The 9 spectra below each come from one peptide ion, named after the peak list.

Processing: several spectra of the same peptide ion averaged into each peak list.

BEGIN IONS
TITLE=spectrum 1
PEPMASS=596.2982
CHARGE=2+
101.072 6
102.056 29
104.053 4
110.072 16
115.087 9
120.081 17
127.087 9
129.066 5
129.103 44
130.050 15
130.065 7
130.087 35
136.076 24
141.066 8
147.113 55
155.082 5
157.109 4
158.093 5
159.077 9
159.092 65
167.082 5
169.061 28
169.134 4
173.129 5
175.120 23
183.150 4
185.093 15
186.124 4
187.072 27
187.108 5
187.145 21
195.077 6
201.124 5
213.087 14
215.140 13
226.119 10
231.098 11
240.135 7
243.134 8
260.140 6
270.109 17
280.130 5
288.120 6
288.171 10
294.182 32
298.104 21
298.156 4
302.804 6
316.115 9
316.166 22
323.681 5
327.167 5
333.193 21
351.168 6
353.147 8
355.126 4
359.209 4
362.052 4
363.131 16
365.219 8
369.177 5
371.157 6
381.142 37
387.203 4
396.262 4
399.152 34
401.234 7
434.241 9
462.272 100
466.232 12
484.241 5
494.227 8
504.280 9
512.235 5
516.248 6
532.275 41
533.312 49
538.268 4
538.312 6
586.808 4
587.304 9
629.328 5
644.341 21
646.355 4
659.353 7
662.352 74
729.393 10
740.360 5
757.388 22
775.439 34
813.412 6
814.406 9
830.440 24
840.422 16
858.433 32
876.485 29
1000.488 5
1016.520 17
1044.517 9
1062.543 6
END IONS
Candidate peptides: {"EGETLEAPAFK": 0.99}
Interpreted peaks: 462.272 y4; 662.352 y6; 147.113 y1; 533.312 y5; 129.103 y1-H2O; 130.087 y1-NH3; 399.152 b4-H2O; 775.439 y7; 294.182 y2; 102.056 a1; 876.485 y8; 169.061 b2-H2O; 187.072 b2; 316.166 int PAF; 644.341 y6-H2O; 187.145 int TL-CO; 298.104 b3-H2O; 120.081 imm. F; 213.087 int ET-H2O; 215.140 int TL; 231.098 int ET; 316.115 b3; 159.077 a2; 243.134 int LE; 365.219 y3; 240.135 int APA; 288.120 a3; 1062.543 y10; 369.177 int EAPA; 512.235 b5-H2O; 387.203 int APAF

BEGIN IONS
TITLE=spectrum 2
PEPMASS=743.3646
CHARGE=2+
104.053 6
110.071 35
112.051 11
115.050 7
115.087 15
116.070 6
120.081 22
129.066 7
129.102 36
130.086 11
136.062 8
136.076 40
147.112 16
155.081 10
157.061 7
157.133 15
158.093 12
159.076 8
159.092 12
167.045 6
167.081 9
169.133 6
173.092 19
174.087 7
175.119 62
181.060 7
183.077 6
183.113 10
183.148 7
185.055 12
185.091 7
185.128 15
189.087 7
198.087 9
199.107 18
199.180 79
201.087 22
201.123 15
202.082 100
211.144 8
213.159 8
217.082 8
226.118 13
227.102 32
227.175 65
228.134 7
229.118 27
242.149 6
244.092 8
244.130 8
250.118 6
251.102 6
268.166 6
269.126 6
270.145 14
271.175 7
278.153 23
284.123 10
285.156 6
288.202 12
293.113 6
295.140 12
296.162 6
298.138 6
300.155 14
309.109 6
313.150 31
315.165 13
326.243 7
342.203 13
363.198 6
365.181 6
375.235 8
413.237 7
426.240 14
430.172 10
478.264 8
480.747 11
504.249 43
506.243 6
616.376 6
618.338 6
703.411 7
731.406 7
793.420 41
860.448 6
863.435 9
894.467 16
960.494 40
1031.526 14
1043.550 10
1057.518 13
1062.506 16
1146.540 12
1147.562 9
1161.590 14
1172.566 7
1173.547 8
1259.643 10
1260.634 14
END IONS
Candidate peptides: {"EALDYTPSVFSTR": 0.99}
Interpreted peaks: 175.119 y1; 793.420 y7; 136.076 imm. Y; 201.087 b2; 120.081 imm. F; 173.092 a2; 894.467 y8; 158.093 y1-NH3; 1172.566 y10; 183.077 b2-H2O; 296.162 b3-H2O; 363.198 y3

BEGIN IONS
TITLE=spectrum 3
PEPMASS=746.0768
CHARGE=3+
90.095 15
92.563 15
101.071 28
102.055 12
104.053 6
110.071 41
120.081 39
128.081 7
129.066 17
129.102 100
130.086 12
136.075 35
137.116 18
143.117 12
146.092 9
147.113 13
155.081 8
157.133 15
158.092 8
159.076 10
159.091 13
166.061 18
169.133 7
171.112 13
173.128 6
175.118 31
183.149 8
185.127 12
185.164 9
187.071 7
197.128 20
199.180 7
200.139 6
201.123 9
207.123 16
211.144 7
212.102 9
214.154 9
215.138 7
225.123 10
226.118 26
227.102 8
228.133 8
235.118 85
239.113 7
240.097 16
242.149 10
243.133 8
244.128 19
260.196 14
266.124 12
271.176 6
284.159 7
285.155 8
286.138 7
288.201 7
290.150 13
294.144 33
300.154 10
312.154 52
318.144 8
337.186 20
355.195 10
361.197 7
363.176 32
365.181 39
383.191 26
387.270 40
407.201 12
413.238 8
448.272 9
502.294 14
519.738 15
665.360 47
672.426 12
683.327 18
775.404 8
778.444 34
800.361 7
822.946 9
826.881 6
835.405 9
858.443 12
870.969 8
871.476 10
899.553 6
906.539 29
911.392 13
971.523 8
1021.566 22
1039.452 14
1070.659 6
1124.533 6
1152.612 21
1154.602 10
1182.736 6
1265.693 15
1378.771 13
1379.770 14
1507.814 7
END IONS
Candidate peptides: {"E(-18.01)LSAIPHQLIMDKIYDVLR": 0.99}
Organism: Escherichia coli
Interpreted peaks: 312.154 b3; 665.360 y5; 110.071 imm. H; 387.270 y3; 365.181 b4-H2O; 136.075 imm. Y; 778.444 y6; 294.144 b3-H2O; 363.176 int PHQ; 175.118 y1; 906.539 y7; 101.071 imm. Q; 383.191 b4; 1021.566 y8; 1152.612 y9; 197.128 a2; 1265.693 y10; 1379.770 y11 iso1; 502.294 y4; 1378.771 y11; 858.443 b8; 225.123 b2; 871.476 y14++ iso1; 355.195 a4; 971.523 b9; 870.969 y14++; 158.092 y1-NH3; 284.159 a3; 288.201 y2; 104.053 imm. M; 271.176 y2-NH3

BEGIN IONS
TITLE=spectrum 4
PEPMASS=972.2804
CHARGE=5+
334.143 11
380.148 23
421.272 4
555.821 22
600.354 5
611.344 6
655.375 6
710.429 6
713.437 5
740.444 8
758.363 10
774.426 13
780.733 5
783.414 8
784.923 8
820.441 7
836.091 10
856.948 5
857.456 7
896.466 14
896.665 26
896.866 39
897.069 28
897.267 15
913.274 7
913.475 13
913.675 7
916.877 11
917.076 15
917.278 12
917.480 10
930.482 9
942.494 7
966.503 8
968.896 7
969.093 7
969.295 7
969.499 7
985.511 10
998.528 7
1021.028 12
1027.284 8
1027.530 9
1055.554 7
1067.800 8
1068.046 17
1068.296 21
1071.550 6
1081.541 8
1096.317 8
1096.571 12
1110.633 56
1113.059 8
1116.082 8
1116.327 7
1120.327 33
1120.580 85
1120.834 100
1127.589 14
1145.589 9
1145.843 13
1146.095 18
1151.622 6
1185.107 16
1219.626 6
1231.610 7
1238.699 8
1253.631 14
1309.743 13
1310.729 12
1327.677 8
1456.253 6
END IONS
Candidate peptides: {"DYTPLYDELRHELAIDFFIHDGGVASGWAMQAQPGDKLTVAGPR": 0.90}
Organism: Escherichia coli
Interpreted peaks: 1110.633 y11; 896.866 y41^5 iso2; 897.069 y41^5 iso3; 896.665 y41^5 iso1; 380.148 b3; 555.821 y11++; 1185.107 y24++; 1253.631 y25++; 896.466 y41^5; 1127.589 y23++; 913.475 y17++; 1309.743 y13; 1021.028 y20++; 1310.729 y13 iso1; 985.511 y19++; 836.091 y25+++; 1238.699 y12; 784.923 y15++; 969.093 prec-NH3^5 iso1; 969.295 prec-NH3^5 iso2; 820.441 y16++; 968.896 prec-NH3^5; 969.499 prec-NH3^5 iso3; 1071.550 y31+++; 655.375 y13++; 611.344 y12-NH3++; 600.354 y6; 713.437 y7; 421.272 y8++

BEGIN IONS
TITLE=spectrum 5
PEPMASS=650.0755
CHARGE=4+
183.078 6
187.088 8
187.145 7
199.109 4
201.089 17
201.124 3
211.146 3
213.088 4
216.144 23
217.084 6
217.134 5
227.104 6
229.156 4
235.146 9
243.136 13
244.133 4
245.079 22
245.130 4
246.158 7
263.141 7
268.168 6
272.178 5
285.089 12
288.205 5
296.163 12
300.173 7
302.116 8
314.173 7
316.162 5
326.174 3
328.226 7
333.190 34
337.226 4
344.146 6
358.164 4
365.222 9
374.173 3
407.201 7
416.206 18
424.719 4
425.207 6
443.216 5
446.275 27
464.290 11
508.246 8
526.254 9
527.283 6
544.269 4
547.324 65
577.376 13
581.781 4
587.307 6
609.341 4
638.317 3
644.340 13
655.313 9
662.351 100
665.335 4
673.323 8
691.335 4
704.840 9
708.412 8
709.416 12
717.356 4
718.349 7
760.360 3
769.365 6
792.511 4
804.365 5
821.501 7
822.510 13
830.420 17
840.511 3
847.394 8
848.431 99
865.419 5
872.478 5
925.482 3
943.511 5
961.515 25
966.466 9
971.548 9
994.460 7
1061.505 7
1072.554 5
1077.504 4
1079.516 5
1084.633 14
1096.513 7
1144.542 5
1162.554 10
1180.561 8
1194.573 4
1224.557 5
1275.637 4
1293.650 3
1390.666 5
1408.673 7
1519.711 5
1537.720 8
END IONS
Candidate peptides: {"EALETFMKETIDEVLWDTLSAR": 0.99}
Interpreted peaks: 662.351 y6; 848.431 y7; 547.324 y5; 333.190 y3; 446.275 y4; 961.515 y8; 245.079 int DE; 416.206 y7-NH3++; 201.089 b2; 830.420 y7-H2O; 243.136 int LE; 644.340 y6-H2O; 296.163 b3-H2O; 1162.554 b10-H2O; 704.840 b12++; 526.254 b5-H2O; 1537.720 b13; 302.116 int WD; 673.323 b6-H2O; 1180.561 b10; 314.173 b3; 300.173 int LW; 246.158 y2; 1408.673 b12; 1061.505 b9-H2O; 425.207 b4-H2O; 217.084 int DT; 344.146 int DEV; 183.078 b2-H2O; 769.365 b13++; 943.511 y8-H2O; 443.216 b4; 272.178 int LW-CO; 1079.516 b9; 316.162 y3-NH3; 1519.711 b13-H2O; 1390.666 b12-H2O; 804.365 b7-H2O; 1275.637 b11-H2O; 424.719 y7++; 544.269 b5; 581.781 b10-H2O++; 358.164 int IDE; 691.335 b6; 1293.650 b11; 638.317 b11-H2O++; 760.360 b13-H2O++; 201.124 int LS

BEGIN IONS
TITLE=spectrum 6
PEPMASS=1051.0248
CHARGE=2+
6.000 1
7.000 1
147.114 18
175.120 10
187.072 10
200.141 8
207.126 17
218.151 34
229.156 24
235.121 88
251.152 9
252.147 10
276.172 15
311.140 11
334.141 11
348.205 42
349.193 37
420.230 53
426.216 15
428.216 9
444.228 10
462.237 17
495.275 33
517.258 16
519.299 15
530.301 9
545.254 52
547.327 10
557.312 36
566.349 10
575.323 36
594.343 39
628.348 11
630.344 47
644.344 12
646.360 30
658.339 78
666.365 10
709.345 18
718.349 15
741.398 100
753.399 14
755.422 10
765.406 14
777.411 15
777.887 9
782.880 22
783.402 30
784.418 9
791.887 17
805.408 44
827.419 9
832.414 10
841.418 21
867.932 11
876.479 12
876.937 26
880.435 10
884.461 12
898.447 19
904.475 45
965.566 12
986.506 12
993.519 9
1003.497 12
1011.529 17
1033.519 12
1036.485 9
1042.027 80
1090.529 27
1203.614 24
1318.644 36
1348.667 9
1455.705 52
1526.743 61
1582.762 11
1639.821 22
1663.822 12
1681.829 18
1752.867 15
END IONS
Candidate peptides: {"EGFKIAHDISSYSFVAMAK": 0.99}
Organism: Escherichia coli
Interpreted peaks: 1042.027 prec-H2O++; 1526.743 y14; 420.230 y4; 1455.705 y13; 349.193 y3; 557.312 b5-H2O; 575.323 b5; 1318.644 y12; 218.151 y2; 646.360 b6; 1090.529 y10; 876.937 b16++; 1203.614 y11; 1639.821 y15; 782.880 b14-H2O++; 841.418 b15++; 898.447 b8; 709.345 b13-H2O++; 147.114 y1; 1681.829 b15; 791.887 b14++; 1011.529 b9; 462.237 b4; 1752.867 b16; 276.172 int FK; 718.349 b13++; 519.299 y5; 765.406 b7-H2O; 753.399 y7; 884.461 y16++; 986.506 y18++; 1663.822 b15-H2O; 1003.497 y9; 1582.762 b14; 334.141 b3; 628.348 b6-H2O; 867.932 b16-H2O++; 880.435 b8-H2O; 832.414 b15-H2O++; 666.365 y6; 187.072 b2; 444.228 b4-H2O; 547.327 a5; 993.519 b9-H2O; 1348.667 b12; 200.141 y2-H2O

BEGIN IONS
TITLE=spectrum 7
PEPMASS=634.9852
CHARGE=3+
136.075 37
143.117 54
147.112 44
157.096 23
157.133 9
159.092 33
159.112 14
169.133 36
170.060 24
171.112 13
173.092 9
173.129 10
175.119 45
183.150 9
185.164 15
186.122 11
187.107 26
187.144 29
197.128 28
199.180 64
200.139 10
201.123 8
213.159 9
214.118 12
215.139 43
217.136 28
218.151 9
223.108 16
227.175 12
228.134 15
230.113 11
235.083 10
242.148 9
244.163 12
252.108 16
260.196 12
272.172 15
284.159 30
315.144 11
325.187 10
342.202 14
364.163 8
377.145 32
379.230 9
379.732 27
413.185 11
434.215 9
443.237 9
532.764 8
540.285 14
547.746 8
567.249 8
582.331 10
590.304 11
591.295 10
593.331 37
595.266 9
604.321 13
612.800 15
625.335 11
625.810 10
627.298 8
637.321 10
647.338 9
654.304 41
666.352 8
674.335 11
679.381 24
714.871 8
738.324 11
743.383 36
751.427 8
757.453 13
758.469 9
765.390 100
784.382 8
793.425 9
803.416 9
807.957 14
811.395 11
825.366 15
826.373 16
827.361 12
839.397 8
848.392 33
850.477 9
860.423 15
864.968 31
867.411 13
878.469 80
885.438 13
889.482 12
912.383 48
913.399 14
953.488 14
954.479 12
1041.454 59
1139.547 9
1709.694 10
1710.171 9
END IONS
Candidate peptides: {"DVRPPAELISSM(+15.99)NAQMK": 0.85, "DVRPPAELISSMNAQM(+15.99)K": 0.05}
Localization is not certain.
Organism: Escherichia coli
Interpreted peaks for the leading candidate: 765.390 b7; 878.469 b8; 912.383 y8; 147.112 y1; 848.392 y8-CH4SO; 187.107 a2; 826.373 y7 iso1; 825.366 y7; 913.399 y8 iso1; 885.438 y16-H2O++; 413.185 y7++; 674.335 y6-CH4SO; 738.324 y6; 625.810 y11-NH3++; 591.295 y5; 850.477 a8

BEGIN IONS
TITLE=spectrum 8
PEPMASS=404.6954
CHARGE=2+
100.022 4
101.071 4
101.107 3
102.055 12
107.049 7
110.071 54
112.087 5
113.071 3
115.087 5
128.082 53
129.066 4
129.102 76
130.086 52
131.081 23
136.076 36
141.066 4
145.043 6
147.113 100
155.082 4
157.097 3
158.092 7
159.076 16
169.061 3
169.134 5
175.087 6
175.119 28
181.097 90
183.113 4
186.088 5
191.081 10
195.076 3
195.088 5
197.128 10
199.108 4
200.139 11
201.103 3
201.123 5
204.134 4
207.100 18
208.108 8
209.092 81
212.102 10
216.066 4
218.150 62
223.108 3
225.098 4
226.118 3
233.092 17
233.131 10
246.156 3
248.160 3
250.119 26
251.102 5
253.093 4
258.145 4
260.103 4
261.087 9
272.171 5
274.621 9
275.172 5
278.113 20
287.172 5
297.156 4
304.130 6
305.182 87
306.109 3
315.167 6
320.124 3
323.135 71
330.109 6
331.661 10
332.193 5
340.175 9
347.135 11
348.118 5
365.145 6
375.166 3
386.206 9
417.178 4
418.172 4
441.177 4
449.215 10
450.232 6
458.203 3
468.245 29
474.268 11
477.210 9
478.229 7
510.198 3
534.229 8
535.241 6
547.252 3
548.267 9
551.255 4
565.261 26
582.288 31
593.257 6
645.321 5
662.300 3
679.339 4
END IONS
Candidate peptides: {"EPNYSAK": 0.99}
Organism: Escherichia coli
Interpreted peaks: 147.113 y1; 305.182 y3; 209.092 b2-H2O; 129.102 y1-H2O; 323.135 b3-H2O; 218.150 y2; 130.086 y1-NH3; 136.076 imm. Y; 582.288 y5; 468.245 y4; 250.119 int NY-CO; 565.261 y5-NH3; 131.081 int SA-CO; 278.113 int NY; 233.092 int YS-H2O; 159.076 int SA; 102.055 a1; 200.139 y2-H2O; 347.135 int NYS-H2O; 331.661 y6-NH3++; 212.102 int PN; 340.175 y6++; 450.232 y4-H2O; 365.145 int NYS; 201.123 y2-NH3; 251.102 int YS; 287.172 y3-H2O; 199.108 a2; 141.066 int SA-H2O; 679.339 y6; 101.107 imm. K; 375.166 int PNY; 223.108 int YS-CO

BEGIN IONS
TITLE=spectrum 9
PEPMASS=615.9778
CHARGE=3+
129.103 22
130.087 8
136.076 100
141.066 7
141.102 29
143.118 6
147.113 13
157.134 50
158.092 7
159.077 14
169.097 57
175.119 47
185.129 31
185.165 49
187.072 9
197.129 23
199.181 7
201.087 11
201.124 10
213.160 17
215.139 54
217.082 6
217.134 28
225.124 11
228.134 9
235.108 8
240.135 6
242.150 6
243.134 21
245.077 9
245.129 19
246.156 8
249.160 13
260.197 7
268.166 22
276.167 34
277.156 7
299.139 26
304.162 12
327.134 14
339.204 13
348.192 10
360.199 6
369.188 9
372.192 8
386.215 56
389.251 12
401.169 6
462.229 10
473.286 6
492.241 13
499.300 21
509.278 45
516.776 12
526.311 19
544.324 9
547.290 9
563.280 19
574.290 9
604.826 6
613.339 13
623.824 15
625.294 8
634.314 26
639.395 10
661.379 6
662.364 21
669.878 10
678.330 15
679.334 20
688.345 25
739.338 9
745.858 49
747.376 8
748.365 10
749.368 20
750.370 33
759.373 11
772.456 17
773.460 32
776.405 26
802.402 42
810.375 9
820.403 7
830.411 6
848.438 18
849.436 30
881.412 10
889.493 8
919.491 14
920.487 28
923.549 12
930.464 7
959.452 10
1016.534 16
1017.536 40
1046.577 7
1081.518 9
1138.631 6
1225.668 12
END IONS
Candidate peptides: {"ELLDEVDRELAASETR": 0.99}
Organism: Escherichia coli
Interpreted peaks: 215.139 a2; 745.858 y13++; 175.119 y1; 802.402 y14++; 276.167 y2; 634.314 y6; 688.345 y12++; 243.134 b2; 679.334 y12-H2O++; 563.280 y5; 623.824 y11++; 492.241 y4; 516.776 y9++; 225.124 b2-H2O; 574.290 y10++; 1081.518 b9-H2O; 158.092 y1-NH3

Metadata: Taxon: Escherichia coli. Precursors were fragmented using HCD.